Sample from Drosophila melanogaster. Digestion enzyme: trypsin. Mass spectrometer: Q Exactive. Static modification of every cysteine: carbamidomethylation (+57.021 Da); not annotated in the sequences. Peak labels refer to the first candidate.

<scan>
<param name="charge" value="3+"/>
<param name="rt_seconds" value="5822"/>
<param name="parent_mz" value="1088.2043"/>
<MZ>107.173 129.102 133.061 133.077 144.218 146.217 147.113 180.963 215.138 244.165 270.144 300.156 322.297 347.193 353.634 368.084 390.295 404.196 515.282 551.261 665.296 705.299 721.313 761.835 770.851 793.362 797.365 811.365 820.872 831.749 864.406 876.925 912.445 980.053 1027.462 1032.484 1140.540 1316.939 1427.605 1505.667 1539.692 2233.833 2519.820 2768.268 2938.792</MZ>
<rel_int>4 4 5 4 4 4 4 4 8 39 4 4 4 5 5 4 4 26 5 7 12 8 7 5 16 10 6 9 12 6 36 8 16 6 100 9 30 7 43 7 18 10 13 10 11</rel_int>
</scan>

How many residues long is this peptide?
It has 28 residues.

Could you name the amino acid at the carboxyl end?
Lysine (K)

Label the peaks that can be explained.
1027.462 (y8+), 1427.605 (b12+), 244.165 (y2+), 864.406 (y7+), 1140.540 (y9+), 404.196 (y3+), 912.445 (b16++), 770.851 (b13++), 665.296 (y5+), 793.362 (y6+), 215.138 (b2+), 705.299 (b12-H2O++), 876.925 (b15++), 551.261 (y4+), 761.835 (b13-H2O++), 300.156 (int(LAD)), 129.102 (y1-H2O+), 147.113 (y1+)

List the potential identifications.
1) TIEVQCTDHEDVLVLADALLYAQNFCPK	fairly confident, 90%

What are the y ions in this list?
y1, y2, y3, y4, y5, y6, y7, y8 and y9.

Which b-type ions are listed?
b2, b12, b13, b15 and b16.